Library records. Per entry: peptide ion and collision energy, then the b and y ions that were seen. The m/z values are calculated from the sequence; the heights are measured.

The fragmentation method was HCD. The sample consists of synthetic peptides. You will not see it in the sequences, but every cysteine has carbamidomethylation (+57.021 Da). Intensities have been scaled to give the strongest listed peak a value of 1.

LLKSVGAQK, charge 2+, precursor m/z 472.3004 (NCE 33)
147.113 , 0.150 (y1+)
227.175 , 0.130 (b2+)
275.171 , 0.080 (y2+)
346.208 , 0.050 (y3+)
355.270 , 0.010 (b3+)
359.216 , 0.380 (y7++)
403.230 , 0.250 (y4+)
415.758 , 0.180 (y8++)
442.302 , 0.040 (b4+)
502.298 , 0.190 (y5+)
541.371 , 0.020 (b5+)
589.330 , 1.000 (y6+)
669.429 , 0.040 (b7+)
717.425 , 0.870 (y7+)
797.488 , 0.020 (b8+)
830.509 , 0.160 (y8+)

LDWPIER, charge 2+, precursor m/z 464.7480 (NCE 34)
175.119 , 0.243 (y1+)
229.118 , 0.088 (b2+)
257.653 , 0.097 (y4++)
304.162 , 0.051 (y2+)
417.246 , 0.088 (y3+)
514.298 , 1.000 (y4+)
700.378 , 0.388 (y5+)
815.405 , 0.166 (y6+)

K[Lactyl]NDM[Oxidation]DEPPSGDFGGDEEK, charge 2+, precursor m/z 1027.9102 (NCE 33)
147.113 , 0.059 (y1+)
315.166 , 0.184 (b2+)
430.193 , 0.169 (b3+)
617.765 , 0.085 (y12++)
634.268 , 0.072 (y6+)
692.256 , 0.080 (b5+)
781.336 , 0.240 (y7+)
896.363 , 0.081 (y8+)
953.385 , 0.091 (y9+)
1040.417 , 0.095 (y10+)
1137.469 , 0.206 (y11+)
1234.522 , 1.000 (y12+)

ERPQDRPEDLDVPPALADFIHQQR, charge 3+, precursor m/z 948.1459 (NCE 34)
175.119 , 0.138 (y1+)
286.151 , 0.135 (b2+)
391.699 , 0.044 (b6++)
431.236 , 0.036 (y3+)
504.746 , 0.074 (b8++)
562.260 , 0.367 (b9++)
568.295 , 0.061 (y4+)
618.802 , 0.029 (b10++)
626.289 , 0.197 (b5+)
648.346 , 0.038 (y11++)
676.315 , 1.000 (b11++)
696.873 , 0.312 (y12++)
725.850 , 0.149 (b12++)
774.376 , 0.057 (b13++)
828.448 , 0.251 (y6+)
858.421 , 0.039 (b15++)
943.474 , 0.148 (y7+)
1007.995 , 0.131 (b18++)
1008.486 , 0.165 (b8+)
1014.512 , 0.116 (y8+)
1109.074 , 0.082 (y19++)
1123.513 , 0.034 (b9+)
1198.633 , 0.086 (y10+)
1279.143 , 0.080 (y22++)
1295.686 , 0.185 (y11+)
1351.624 , 0.039 (b11+)
1392.738 , 0.313 (y12+)
1491.807 , 0.271 (y13+)
1719.918 , 0.073 (y15+)

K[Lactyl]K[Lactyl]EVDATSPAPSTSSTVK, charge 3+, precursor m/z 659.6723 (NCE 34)
147.113 , 0.983 (y1+)
201.123 , 0.413 (b2++)
347.229 , 0.928 (y3+)
401.239 , 0.462 (b2+)
403.716 , 0.310 (y8++)
530.282 , 0.316 (b3+)
531.277 , 0.152 (y11++)
622.341 , 0.159 (y6+)
629.350 , 0.088 (b4+)
709.373 , 0.269 (y7+)
744.377 , 0.331 (b5+)
806.425 , 1.000 (y8+)
815.415 , 0.185 (b6+)
877.463 , 0.199 (y9+)
974.515 , 0.475 (y10+)

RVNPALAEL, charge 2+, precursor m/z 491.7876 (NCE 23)
132.102 , 0.470 (y1+)
234.140 , 0.020 (b4++)
261.145 , 0.260 (y2+)
269.658 , 0.170 (b5++)
326.200 , 0.560 (b6++)
332.182 , 0.180 (y3+)
361.719 , 0.740 (b7++)
370.220 , 0.170 (b3+)
426.240 , 0.200 (b8++)
445.266 , 0.050 (y4+)
538.310 , 0.450 (b5+)
613.356 , 0.050 (y6+)
651.394 , 0.970 (b6+)
722.431 , 1.000 (b7+)
851.473 , 0.640 (b8+)

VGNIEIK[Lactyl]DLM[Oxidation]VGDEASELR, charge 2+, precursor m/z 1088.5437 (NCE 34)
157.097 , 0.066 (b2+)
175.119 , 0.490 (y1+)
271.140 , 1.000 (b3+)
288.203 , 0.349 (y2+)
384.224 , 0.203 (b4+)
417.246 , 0.119 (y3+)
504.278 , 0.186 (y4+)
513.267 , 0.381 (b5+)
575.315 , 0.263 (y5+)
626.351 , 0.174 (b6+)
704.357 , 0.626 (y6+)
819.384 , 0.138 (y7+)
826.467 , 0.043 (b7+)
876.406 , 0.985 (y8+)
941.494 , 0.096 (b8+)
975.474 , 0.592 (y9+)
1054.578 , 0.037 (b9+)
1122.510 , 0.294 (y10+)
1235.594 , 0.294 (y11+)
1350.621 , 0.546 (y12+)
1550.737 , 0.443 (y13+)
1663.821 , 0.142 (y14+)
1792.863 , 0.123 (y15+)

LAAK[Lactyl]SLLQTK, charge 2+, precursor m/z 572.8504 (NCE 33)
147.113 , 0.672 (y1+)
185.128 , 1.000 (b2+)
248.160 , 0.148 (y2+)
376.219 , 0.140 (y3+)
489.303 , 0.155 (y4+)
602.387 , 0.137 (y5+)
689.419 , 0.761 (y6+)
889.535 , 0.343 (y7+)
960.572 , 0.430 (y8+)
1031.609 , 0.160 (y9+)

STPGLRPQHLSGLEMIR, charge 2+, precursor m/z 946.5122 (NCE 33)
175.119 , 1.000 (y1+)
189.087 , 0.067 (b2+)
288.203 , 0.156 (y2+)
419.243 , 0.500 (y3+)
612.346 , 0.412 (b6+)
737.394 , 0.608 (b14++)
802.914 , 0.201 (b15++)
805.424 , 0.207 (y7+)
837.458 , 0.103 (b8+)
852.472 , 0.356 (y15++)
918.508 , 0.246 (y8+)
1055.567 , 0.118 (y9+)
1087.601 , 0.122 (b10+)
1280.678 , 0.975 (y11+)
1473.781 , 0.197 (b14+)
1717.905 , 0.253 (b16+)

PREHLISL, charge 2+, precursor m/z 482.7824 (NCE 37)
110.071 , 0.050 (imm. H)
132.102 , 0.160 (y1+)
219.134 , 0.170 (y2+)
254.161 , 0.070 (b2+)
260.635 , 0.250 (b4++)
317.177 , 0.220 (b5++)
373.719 , 0.030 (b6++)
383.204 , 0.030 (b3+)
520.263 , 1.000 (b4+)
633.347 , 0.430 (b5+)
746.431 , 0.040 (b6+)

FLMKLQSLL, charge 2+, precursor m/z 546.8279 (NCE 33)
132.102 , 0.600 (y1+)
245.186 , 0.260 (y2+)
261.160 , 0.790 (b2+)
332.218 , 0.060 (y3+)
381.223 , 0.090 (b6++)
392.200 , 0.070 (b3+)
460.277 , 0.100 (y4+)
633.379 , 0.150 (b5+)
761.438 , 0.140 (b6+)
832.496 , 1.000 (y7+)
848.470 , 0.730 (b7+)
945.580 , 0.190 (y8+)
961.554 , 0.100 (b8+)

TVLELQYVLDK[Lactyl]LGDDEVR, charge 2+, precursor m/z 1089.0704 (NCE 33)
175.119 , 0.234 (y1+)
201.123 , 0.635 (b2+)
274.187 , 0.284 (y2+)
314.207 , 0.337 (b3+)
403.230 , 0.306 (y3+)
443.250 , 0.468 (b4+)
518.257 , 0.420 (y4+)
556.334 , 0.122 (b5+)
633.284 , 0.113 (y5+)
684.393 , 0.089 (b6+)
690.305 , 0.747 (y6+)
803.389 , 0.443 (y7+)
830.446 , 0.040 (b14++)
847.456 , 0.110 (b7+)
946.524 , 0.046 (b8+)
1003.505 , 0.851 (y8+)
1118.532 , 0.693 (y9+)
1174.635 , 0.016 (b10+)
1231.616 , 1.000 (y10+)
1330.685 , 0.718 (y11+)
1493.748 , 0.809 (y12+)
1621.807 , 0.310 (y13+)
1734.891 , 0.185 (y14+)
1863.933 , 0.051 (y15+)
1977.017 , 0.019 (y16+)

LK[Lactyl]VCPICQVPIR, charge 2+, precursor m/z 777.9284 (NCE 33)
175.119 , 0.350 (y1+)
288.203 , 0.077 (y2+)
314.207 , 1.000 (b2+)
385.256 , 0.260 (y3+)
413.276 , 0.304 (b3+)
484.324 , 0.053 (y4+)
612.383 , 0.057 (y5+)

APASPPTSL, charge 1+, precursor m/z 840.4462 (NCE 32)
169.097 , 0.040 (b2+)
219.134 , 0.010 (y2+)
240.134 , 0.020 (b3+)
320.182 , 0.010 (y3+)
327.166 , 0.040 (b4+)
417.234 , 0.120 (y4+)
424.219 , 0.020 (b5+)
514.287 , 1.000 (y5+)
601.319 , 0.040 (y6+)
622.320 , 0.010 (b7+)
769.409 , 0.020 (y8+)